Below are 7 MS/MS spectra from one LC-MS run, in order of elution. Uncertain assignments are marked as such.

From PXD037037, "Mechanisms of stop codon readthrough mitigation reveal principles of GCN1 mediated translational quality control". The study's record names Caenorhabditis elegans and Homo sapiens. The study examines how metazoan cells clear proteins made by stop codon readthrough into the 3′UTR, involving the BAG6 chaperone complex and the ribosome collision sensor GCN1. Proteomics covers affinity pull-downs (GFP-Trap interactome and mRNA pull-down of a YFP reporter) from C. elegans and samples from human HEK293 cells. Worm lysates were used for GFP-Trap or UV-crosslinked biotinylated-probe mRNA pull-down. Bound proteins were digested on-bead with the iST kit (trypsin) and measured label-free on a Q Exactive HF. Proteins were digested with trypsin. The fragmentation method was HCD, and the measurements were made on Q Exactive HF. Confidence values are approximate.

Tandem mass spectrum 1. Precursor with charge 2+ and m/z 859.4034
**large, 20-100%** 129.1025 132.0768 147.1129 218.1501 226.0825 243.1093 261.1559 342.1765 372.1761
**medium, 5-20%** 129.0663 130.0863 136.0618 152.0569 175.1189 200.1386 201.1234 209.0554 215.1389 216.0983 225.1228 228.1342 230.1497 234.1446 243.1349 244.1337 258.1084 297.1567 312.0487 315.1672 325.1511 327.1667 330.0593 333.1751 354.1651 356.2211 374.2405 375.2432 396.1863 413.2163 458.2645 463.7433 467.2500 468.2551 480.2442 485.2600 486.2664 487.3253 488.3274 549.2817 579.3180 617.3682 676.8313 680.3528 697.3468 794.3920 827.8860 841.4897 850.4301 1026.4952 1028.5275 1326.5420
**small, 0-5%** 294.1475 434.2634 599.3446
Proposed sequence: NQVAM(+15.99)NP(+15.99)HNTVFDAK
Confidence in the match: low, 45%
Alternatives: NQVAM(+15.99)NPH(+15.99)NTVFDAK (very low, 25%)
Localization is not certain.
Peaks accounted for for the first candidate: 147.1129 [y_1]; 218.1501 [y_2]; 333.1751 [y_3]; 480.2442 [y_4]; 579.3180 [y_5]; 680.3528 [y_6]; 794.3920 [y_7]; 243.1093 [b_2]; 342.1765 [b_3]; 413.2163 [b_4]; 129.1025 [y_1-H2O]; 130.0863 [y_1-NH3]; 200.1386 [y_2-H2O]; 201.1234 [y_2-NH3]; 315.1672 [y_3-H2O]; 1026.4952 [y_9-H2O]; 226.0825 [b_2-NH3]; 325.1511 [b_3-NH3]; 396.1863 [b_4-NH3]

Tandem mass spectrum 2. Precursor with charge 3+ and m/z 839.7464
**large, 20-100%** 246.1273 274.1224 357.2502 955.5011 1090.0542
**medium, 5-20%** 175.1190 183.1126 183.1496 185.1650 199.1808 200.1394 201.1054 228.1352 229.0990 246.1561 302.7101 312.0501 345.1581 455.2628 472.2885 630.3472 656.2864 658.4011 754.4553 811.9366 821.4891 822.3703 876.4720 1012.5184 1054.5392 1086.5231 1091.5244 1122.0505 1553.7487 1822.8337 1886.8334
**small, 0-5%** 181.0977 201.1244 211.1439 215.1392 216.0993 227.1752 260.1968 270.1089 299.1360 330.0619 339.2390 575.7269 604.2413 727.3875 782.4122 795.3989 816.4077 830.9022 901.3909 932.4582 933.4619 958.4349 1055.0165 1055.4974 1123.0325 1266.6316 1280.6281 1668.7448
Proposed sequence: C(+57.02)IAM(+15.99)DGTEGLVRGQPVADTGDPIK as its M+1 isotope
Confidence in the match: high, 90%
Modified residues: carbamidomethylation on C1 and oxidation on M4
Monoisotopic mass: 2515.2047 Da
Bonds covered: 10 of 23
Source protein: ATP synthase subunit beta, mitochondrial (atp-2, P46561)
Peaks accounted for: 260.1968 [y_2]; 357.2502 [y_3]; 630.3472 [y_6]; 816.4077 [y_8]; 1012.5184 [y_10]; 811.9366 [y_16²⁺]; 876.4720 [y_17²⁺]; 955.5011 [y_19²⁺]; 1086.5231 [y_21²⁺]; 1122.0505 [y_22²⁺]; 274.1224 [b_2]; 345.1581 [b_3]; 339.2390 [y_3-H2O]; 1054.5392 [y_21-CH4SO²⁺]; 1090.0542 [y_22-CH4SO²⁺]; 246.1273 [a_2]; 183.1496 [internal PI-CO]; 211.1439 [internal PI]; 270.1089 [internal GDP]

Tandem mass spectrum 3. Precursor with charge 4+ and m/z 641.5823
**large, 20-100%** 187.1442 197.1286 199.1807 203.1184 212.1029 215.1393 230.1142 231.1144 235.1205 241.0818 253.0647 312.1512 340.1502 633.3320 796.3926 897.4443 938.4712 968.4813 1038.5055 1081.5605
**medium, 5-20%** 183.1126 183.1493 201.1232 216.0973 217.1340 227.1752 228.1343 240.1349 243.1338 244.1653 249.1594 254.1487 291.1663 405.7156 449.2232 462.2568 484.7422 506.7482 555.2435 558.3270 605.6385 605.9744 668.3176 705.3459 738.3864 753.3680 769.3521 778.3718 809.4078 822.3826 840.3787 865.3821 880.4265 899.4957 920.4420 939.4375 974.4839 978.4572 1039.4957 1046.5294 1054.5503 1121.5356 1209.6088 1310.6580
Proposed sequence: LTGTLEGHTGWVTQIATYTRNDK as its M+1 isotope
Confidence in the match: high, 90%
Modified residues: none
Monoisotopic mass: 2561.2874 Da
Bonds covered: 10 of 22
Source protein: Small ribosomal subunit protein RACK1 (rack-1, Q21215)
Peaks accounted for: 633.3320 [y_5]; 796.3926 [y_6]; 897.4443 [y_7]; 449.2232 [y_7²⁺]; 968.4813 [y_8]; 484.7422 [y_8²⁺]; 1081.5605 [y_9]; 1209.6088 [y_10]; 1310.6580 [y_11]; 974.4839 [y_17²⁺]; 215.1393 [b_2]; 809.4078 [b_8]; 778.3718 [y_6-H2O]; 880.4265 [y_7-NH3]; 197.1286 [b_2-H2O]; 254.1487 [b_3-H2O]; 187.1442 [a_2]; 244.1653 [a_3]; 183.1126 [internal VT-H2O]; 201.1232 [internal VT]; 212.1029 [internal TQ-H2O]; 230.1142 [internal TQ]; 243.1338 [internal LE]

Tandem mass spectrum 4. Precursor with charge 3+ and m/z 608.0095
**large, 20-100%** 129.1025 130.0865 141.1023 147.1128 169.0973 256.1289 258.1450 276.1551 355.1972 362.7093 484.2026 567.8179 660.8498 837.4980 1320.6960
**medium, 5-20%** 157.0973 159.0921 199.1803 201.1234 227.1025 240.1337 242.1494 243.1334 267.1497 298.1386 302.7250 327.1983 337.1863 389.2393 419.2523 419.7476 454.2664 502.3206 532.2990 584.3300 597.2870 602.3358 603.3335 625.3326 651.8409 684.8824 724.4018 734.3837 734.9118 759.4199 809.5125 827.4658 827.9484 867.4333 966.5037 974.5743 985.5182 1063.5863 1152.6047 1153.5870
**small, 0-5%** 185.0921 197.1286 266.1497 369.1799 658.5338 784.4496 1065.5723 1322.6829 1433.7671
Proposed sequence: LIREIQEK(+58.01)HDLLEK
Confidence in the match: very low, 35%
Peaks accounted for: 147.1128 [y_1]; 276.1551 [y_2]; 389.2393 [y_3]; 502.3206 [y_4]; 603.3335 [b_9²⁺]; 1320.6960 [b_10]; 660.8498 [b_10²⁺]; 1433.7671 [b_11]; 129.1025 [y_1-H2O]; 130.0865 [y_1-NH3]; 258.1450 [y_2-H2O]; 651.8409 [b_10-H2O²⁺]; 199.1803 [a_2]; 602.3358 [prec-NH3³⁺]

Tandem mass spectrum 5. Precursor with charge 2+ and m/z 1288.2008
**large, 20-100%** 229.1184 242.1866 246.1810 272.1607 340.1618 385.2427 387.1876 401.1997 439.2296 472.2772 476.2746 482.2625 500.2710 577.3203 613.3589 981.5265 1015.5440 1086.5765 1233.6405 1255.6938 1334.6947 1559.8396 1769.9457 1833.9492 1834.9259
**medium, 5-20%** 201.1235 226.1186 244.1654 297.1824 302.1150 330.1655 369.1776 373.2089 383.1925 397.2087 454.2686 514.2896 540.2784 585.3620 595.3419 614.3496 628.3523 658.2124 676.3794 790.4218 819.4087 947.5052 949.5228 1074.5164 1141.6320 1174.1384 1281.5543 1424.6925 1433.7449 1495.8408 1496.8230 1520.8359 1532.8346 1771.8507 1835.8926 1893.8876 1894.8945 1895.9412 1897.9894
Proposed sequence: VETGIIKP(+15.99)GMVVTFAPQNVTTEVK as its M+1 isotope
Confidence in the match: low, 55%
Alternatives: VETGIIKPGM(+15.99)VVTFAPQNVTTEVK as its M+1 isotope (low, 45%)
Localization is not certain.
Source protein: Elongation factor 1-alpha (eef-1A.1, P53013)
Peaks accounted for for the first candidate: 246.1810 [y_2]; 476.2746 [y_4]; 577.3203 [y_5]; 676.3794 [y_6]; 790.4218 [y_7]; 1015.5440 [y_9]; 1086.5765 [y_10]; 1233.6405 [y_11]; 1334.6947 [y_12]; 1433.7449 [y_13]; 1532.8346 [y_14]; 1833.9492 [y_17]; 981.5265 [y_18²⁺]; 229.1184 [b_2]; 330.1655 [b_3]; 387.1876 [b_4]; 500.2710 [b_5]; 613.3589 [b_6]; 1141.6320 [b_11]; 1559.8396 [b_15]; 369.1776 [b_4-H2O]; 482.2625 [b_5-H2O]; 595.3419 [b_6-H2O]; 201.1235 [a_2]; 472.2772 [a_5]; 585.3620 [a_6]; 226.1186 [internal PQ]; 242.1866 [internal IK]; 272.1607 [internal TGI]; 302.1150 [internal P(+15.99)GM]; 340.1618 [internal PQN]; 385.2427 [internal TGII]; 401.1997 [internal ETGI]; 439.2296 [internal PQNV]; 540.2784 [internal PQNVT]

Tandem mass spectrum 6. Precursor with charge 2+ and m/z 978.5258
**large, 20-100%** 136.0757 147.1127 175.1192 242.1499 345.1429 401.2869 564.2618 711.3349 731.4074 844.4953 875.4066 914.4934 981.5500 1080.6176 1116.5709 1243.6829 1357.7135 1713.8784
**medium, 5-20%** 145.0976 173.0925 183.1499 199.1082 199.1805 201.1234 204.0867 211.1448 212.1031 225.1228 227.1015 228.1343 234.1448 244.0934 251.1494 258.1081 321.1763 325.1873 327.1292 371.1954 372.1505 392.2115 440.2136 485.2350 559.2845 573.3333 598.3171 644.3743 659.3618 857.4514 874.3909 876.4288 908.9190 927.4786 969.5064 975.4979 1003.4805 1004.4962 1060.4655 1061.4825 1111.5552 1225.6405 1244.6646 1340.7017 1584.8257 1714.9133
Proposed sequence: IQENLNYVHLSAGDLLR as its M+1 isotope
Confidence in the match: very high, 99%
Modified residues: none
Monoisotopic mass: 1954.0272 Da
Bonds covered: 13 of 16
Peaks accounted for: 175.1192 [y_1]; 401.2869 [y_3]; 573.3333 [y_5]; 644.3743 [y_6]; 731.4074 [y_7]; 844.4953 [y_8]; 981.5500 [y_9]; 1080.6176 [y_10]; 1243.6829 [y_11]; 1357.7135 [y_12]; 1713.8784 [y_15]; 857.4514 [y_15²⁺]; 242.1499 [b_2]; 371.1954 [b_3]; 485.2350 [b_4]; 598.3171 [b_5]; 1111.5552 [b_9]; 1340.7017 [y_12-NH3]; 225.1228 [b_2-NH3]; 969.5064 [prec-NH3²⁺]; 201.1234 [internal LS]; 228.1343 [internal NL]; 244.0934 [internal EN]; 251.1494 [internal HL]; 258.1081 [internal QE]; 372.1505 [internal QEN]; 136.0757 [imm. Y]

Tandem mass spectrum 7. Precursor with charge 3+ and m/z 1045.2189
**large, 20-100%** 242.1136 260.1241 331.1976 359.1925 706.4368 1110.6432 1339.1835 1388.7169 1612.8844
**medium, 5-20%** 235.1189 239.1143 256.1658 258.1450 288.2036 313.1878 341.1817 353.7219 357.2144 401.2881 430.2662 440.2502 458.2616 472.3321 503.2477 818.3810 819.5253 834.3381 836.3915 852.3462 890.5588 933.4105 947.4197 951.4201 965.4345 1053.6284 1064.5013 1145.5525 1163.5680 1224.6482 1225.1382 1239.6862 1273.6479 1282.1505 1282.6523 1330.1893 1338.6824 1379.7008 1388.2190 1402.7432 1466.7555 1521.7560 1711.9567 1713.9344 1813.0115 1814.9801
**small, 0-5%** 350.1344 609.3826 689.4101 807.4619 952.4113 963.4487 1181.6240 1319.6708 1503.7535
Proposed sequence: TTGVVLDSGD(-18.01)GVTHTVPIYEGYALPHAILR
Confidence in the match: low, 40%
Alternatives: TTGVVLDS(-18.01)GDGVTHTVPIYEGYALPHAILR (very low, 35%); TTGVVLD(-18.01)SGDGVTHTVPIYEGYALPHAILR (very low, 5%)
Localization is not certain.
Peaks accounted for for the first candidate: 288.2036 [y_2]; 401.2881 [y_3]; 609.3826 [y_5]; 706.4368 [y_6]; 353.7219 [y_6²⁺]; 819.5253 [y_7]; 890.5588 [y_8]; 1053.6284 [y_9]; 1110.6432 [y_10]; 1239.6862 [y_11]; 1402.7432 [y_12]; 1612.8844 [y_14]; 1711.9567 [y_15]; 1813.0115 [y_16]; 1224.6482 [y_23²⁺]; 1282.1505 [y_24²⁺]; 1338.6824 [y_25²⁺]; 1388.2190 [y_26²⁺]; 260.1241 [b_3]; 359.1925 [b_4]; 458.2616 [b_5]; 1521.7560 [b_16]; 689.4101 [y_6-NH3]; 1273.6479 [y_24-NH3²⁺]; 1330.1893 [y_25-NH3²⁺]; 242.1136 [b_3-H2O]; 341.1817 [b_4-H2O]; 440.2502 [b_5-H2O]; 1503.7535 [b_16-H2O]; 331.1976 [a_4]; 430.2662 [a_5]; 235.1189 [internal PH]; 239.1143 [internal TH]; 256.1658 [internal GVV]; 258.1450 [internal TGV]; 350.1344 [internal YEG]; 357.2144 [internal TGVV]; 503.2477 [internal PIYE]; 1282.6523 [y_24²⁺+i]; 1339.1835 [y_25²⁺+i]